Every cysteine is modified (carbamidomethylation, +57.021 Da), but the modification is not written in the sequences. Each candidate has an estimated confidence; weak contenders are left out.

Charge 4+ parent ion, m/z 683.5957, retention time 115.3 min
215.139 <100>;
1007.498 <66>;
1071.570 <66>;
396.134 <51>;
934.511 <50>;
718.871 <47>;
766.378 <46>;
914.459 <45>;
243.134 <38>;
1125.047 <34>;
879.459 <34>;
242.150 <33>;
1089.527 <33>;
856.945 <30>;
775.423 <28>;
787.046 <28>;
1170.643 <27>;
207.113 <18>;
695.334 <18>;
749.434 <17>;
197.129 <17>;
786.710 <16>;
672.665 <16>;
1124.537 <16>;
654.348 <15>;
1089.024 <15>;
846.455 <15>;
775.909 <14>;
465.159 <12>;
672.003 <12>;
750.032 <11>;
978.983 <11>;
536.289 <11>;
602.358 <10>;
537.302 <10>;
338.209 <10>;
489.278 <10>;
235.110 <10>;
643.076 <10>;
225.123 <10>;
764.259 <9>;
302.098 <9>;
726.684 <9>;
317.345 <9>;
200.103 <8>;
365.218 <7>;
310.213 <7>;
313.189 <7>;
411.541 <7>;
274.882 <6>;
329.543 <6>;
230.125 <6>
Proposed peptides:
1. ELLQAYGEDYIEHVHGQFLNSLR [0.99]
Mods: none
Share of listed intensity explained: 71%
Cleavages seen: 16 of 22
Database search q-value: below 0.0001
Protein: 11-beta-hydroxysteroid dehydrogenase type 2 (Hsd11b2, P51661)
Protein's organism: Mus musculus
Order not fixed by the main ion series: E1-L2, L3-Q4, G16-Q17, N20-R23
Ion assignments: 215.139 (a2), 1007.498 (y17(2+)), 1071.570 (y9), 934.511 (y8), 718.871 (y12(2+)), 914.459 (y15(2+)), 243.134 (b2), 1125.047 (y19(2+) 13C), 242.150 (int LQ), 1089.527 (y18(2+) 13C), 856.945 (y14(2+)), 775.423 (y13(2+)), 1170.643 (y10), 207.113 (int AY-CO), 749.434 (y6), 1124.537 (y19(2+)), 654.348 (y11(2+)), 1089.024 (y18(2+)), 465.159 (int YGED), 672.003 (y17(3+)), 750.032 (y19(3+)), 978.983 (y16(2+)), 536.289 (y9(2+)), 602.358 (y5), 537.302 (b5-H2O), 338.209 (b3-H2O), 489.278 (y4), 235.110 (int AY), 225.123 (b2-H2O), 302.098 (int GED), 200.103 (int QA), 313.189 (int LQA)

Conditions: Source species: Mus musculus. Sample details: strain: RENCA; tumor type: renal cancer; extract: membrane-enriched fraction. Protein digestion was performed with trypsin. The fragmentation method was HCD, and the measurements were made on Q Exactive.